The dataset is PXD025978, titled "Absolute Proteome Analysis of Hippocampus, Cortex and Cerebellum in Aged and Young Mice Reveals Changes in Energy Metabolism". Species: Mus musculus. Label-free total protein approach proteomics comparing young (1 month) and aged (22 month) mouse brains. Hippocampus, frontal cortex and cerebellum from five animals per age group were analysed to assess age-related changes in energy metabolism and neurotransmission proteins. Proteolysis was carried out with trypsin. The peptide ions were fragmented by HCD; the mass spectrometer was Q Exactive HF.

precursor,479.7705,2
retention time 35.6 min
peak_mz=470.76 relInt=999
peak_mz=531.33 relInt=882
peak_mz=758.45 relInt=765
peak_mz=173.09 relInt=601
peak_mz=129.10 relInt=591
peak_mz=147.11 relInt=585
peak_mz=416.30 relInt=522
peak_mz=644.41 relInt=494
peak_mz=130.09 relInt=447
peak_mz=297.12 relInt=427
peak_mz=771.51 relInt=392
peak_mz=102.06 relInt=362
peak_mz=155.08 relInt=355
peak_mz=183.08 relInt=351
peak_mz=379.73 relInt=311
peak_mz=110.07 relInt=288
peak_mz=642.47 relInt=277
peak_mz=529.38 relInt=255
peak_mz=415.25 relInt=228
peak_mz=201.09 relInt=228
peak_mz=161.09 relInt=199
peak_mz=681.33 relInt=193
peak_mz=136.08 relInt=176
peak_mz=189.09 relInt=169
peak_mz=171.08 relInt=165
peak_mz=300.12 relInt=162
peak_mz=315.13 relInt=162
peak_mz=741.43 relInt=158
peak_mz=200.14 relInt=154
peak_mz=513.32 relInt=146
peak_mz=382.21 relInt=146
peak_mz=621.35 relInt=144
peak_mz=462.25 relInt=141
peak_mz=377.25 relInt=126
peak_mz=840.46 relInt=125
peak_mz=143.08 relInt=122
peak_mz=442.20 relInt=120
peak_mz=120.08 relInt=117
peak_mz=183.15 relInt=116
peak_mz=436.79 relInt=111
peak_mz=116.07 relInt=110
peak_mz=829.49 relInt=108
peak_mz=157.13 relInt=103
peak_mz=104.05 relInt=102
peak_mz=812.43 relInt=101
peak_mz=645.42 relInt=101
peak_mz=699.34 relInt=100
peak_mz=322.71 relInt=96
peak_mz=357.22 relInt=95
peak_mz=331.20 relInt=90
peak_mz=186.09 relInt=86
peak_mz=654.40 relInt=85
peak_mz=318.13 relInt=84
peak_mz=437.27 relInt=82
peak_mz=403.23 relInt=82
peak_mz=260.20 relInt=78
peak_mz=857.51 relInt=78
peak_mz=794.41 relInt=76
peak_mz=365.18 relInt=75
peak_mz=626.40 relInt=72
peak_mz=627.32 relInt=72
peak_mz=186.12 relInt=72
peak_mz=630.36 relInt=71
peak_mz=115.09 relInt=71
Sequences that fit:
- EANIDRIK	0.99
Chemical formula: C40H71N13O14; Precursor mass error: +2.2 ppm; Backbone bonds with an ion: 7 of 7; Protein's organism: Mus musculus; Cleavage: one end was not made by the enzyme; Order not shown by the fragments: none
Peaks accounted for: 102.06 [a1] | 129.10 [y1-H2O] | 130.09 [y1-NH3] | 147.11 [y1] | 173.09 [a2] | 183.08 [b2-H2O] | 186.09 [internal AN] | 201.09 [b2] | 260.20 [y2] | 297.12 [b3-H2O] | 315.13 [b3] | 322.71 [y5++] | 379.73 [y6++] | 415.25 [y7++] | 416.30 [y3] | 470.76 [parent-H2O++] | 513.32 [y4-H2O] | 531.33 [y4] | 626.40 [y5-H2O] | 644.41 [y5] | 681.33 [b6-H2O] | 699.34 [b6] | 741.43 [y6-NH3] | 758.45 [y6] | 794.41 [b7-H2O] | 812.43 [b7] | 829.49 [y7]